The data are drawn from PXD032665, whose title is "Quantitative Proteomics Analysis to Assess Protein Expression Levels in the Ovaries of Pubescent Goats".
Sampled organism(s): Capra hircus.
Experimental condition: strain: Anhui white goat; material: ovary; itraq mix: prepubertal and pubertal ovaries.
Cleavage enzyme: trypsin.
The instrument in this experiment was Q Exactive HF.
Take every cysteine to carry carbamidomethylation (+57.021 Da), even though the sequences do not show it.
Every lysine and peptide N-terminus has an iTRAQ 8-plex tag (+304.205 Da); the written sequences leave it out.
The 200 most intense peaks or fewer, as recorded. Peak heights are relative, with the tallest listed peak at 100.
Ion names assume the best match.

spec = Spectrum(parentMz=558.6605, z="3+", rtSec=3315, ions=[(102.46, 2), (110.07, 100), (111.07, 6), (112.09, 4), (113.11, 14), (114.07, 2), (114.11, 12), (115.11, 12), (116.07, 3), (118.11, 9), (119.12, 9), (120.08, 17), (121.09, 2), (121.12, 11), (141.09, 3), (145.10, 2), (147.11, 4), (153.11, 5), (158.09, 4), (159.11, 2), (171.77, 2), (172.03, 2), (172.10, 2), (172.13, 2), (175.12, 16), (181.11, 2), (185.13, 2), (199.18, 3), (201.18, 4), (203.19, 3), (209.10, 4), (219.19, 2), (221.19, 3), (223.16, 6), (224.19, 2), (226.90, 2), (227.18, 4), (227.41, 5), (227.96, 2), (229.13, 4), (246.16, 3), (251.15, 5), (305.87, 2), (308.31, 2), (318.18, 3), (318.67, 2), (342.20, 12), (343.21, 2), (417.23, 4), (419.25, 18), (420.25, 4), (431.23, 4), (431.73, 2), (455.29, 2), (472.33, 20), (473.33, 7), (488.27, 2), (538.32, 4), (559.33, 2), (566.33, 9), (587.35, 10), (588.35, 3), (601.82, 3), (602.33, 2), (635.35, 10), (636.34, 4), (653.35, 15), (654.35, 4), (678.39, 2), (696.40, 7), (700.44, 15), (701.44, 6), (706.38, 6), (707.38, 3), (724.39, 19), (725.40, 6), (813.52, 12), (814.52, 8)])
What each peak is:
  110.07 imm. H
  472.33 y4
  724.39 b4
  419.25 b1
  175.12 y1
  700.44 y6
  653.35 b3
  113.11 reporter ion
  813.52 y7
  115.11 reporter ion
  342.20 y6-NH3²⁺
  114.11 reporter ion
  121.12 reporter ion
  587.35 y5
  635.35 b3-H2O
  118.11 reporter ion
  119.12 reporter ion
  566.33 b2
  473.33 y4 13C
  696.40 a4
  706.38 b4-H2O
  701.44 y6 13C
  725.40 b4 13C
  111.07 imm. H 13C
  223.16 int. HL-CO
  251.15 int. HL
  158.09 y1-NH3
  538.32 a2
  227.18 int. LL
  636.34 b3-NH3
  229.13 y2-NH3
  112.09 imm. R-NH3
  420.25 b1 13C
  209.10 int. AH
  431.23 b5²⁺
  654.35 b3 13C
  199.18 int. LL-CO
  707.38 b4-H2O 13C
  601.82 b8²⁺
  246.16 y2
  588.35 y5 13C
  181.11 int. AH-CO
  602.33 b8²⁺ 13C
  185.13 int. LA
  431.73 b5²⁺ 13C
  455.29 y4-NH3
Putative peptide: NFSAHLLDLLAR, probability 99%
Calculated mass: 1672.9567 Da
Explained intensity: 81%
Bonds covered: 10 of 11
Protein: Gamma-tubulin complex component (TUBGCP2, A0A452ELP4)
Location: 831-842
Species: Capra hircus
Measured neutral mass: 1672.960 Da